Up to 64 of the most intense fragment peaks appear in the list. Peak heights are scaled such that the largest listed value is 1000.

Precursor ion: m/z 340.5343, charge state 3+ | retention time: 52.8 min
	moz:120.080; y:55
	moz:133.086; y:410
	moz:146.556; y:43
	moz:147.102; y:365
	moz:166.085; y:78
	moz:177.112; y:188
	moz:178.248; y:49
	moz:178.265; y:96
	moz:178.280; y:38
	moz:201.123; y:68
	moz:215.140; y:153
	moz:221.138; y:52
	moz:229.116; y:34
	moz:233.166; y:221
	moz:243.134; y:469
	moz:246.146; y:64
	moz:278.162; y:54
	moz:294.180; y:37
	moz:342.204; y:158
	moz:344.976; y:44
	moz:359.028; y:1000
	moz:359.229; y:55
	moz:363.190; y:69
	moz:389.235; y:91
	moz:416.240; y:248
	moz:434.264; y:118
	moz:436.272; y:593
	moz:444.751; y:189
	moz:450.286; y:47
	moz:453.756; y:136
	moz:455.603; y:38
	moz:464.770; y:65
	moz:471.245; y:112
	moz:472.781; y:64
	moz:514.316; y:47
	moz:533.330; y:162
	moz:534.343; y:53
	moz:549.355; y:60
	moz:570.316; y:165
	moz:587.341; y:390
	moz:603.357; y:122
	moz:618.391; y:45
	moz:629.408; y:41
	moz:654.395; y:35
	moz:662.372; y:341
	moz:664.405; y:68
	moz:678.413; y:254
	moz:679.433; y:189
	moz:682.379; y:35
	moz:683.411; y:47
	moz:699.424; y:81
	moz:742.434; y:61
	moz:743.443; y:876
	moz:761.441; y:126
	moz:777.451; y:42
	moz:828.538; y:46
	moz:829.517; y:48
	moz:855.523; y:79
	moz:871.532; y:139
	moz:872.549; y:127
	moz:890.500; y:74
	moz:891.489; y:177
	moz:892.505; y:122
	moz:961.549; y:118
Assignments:
166.085 y1 +F
294.180 y2 +K
450.286 y3 +R
549.355 y4 +V
777.451 y6 +VE
389.235 y6^2
453.756 y7^2 +E
278.162 z2 +KF
434.264 z3 +R
533.330 z4 +V
662.372 z5 +E
761.441 z6 +V
890.500 z7 +E
243.134 b2 +IE
342.204 b3 +V
471.245 b4 +E
570.316 b5 +V
359.229 c3 +IEV
587.341 c5 +EV
743.443 c6 +R
871.532 c7 +K
436.272 c7^2
444.751 y7-H2O^2
534.343 z4+H
891.489 z7+H
742.434 c6-H
215.140 a2
201.123 int EV-CO
229.116 int EV
120.080 Imm-F
Call: IEVEVRKF 99%
Mods: none; Error: -0.1 ppm; Explained intensity: 53%; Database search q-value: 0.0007; Source protein: Nucleolar protein 11 (NOL11, Q9H8H0); Measured neutral mass: 1018.581 Da; Residues whose order the peaks leave open: none

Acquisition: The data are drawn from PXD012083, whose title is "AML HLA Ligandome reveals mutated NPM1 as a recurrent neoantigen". Sample organism: Homo sapiens. Recorded for this sample: clinical group: acute myeloid leukemia; extract: HLA-bound peptides (immunoprecipitation). The peptides under study were measured in the absence of a protease digestion step. Precursors were fragmented using EThcD.